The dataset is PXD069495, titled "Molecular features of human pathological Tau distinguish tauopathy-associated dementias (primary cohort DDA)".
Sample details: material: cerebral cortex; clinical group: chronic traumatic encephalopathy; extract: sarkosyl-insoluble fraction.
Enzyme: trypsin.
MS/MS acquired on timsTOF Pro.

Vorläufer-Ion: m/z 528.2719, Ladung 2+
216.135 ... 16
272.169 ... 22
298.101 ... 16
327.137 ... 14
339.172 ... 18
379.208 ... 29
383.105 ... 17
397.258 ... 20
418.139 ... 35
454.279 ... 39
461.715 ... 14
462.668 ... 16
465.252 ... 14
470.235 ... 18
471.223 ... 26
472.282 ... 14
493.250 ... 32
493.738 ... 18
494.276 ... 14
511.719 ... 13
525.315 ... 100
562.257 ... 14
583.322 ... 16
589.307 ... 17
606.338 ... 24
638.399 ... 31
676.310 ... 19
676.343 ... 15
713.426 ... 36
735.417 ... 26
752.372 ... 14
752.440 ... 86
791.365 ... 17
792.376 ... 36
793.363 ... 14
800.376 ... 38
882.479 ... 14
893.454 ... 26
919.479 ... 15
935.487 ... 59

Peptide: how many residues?
Peptide length = 9 residues.

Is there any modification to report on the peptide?
Yes. What should be reported: propionamide on C1.

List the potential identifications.
C[+71.0371]ENIAGHLK
Chance of being right: 99%

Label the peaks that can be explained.
int(IAGH) = 379.208; y3 = 397.258; b3 = 418.139; y4 = 454.279; y5 = 525.315; y6 = 638.399; y7-NH3 = 735.417; y7 = 752.440

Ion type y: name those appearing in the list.
y3, y4, y5, y6 and y7.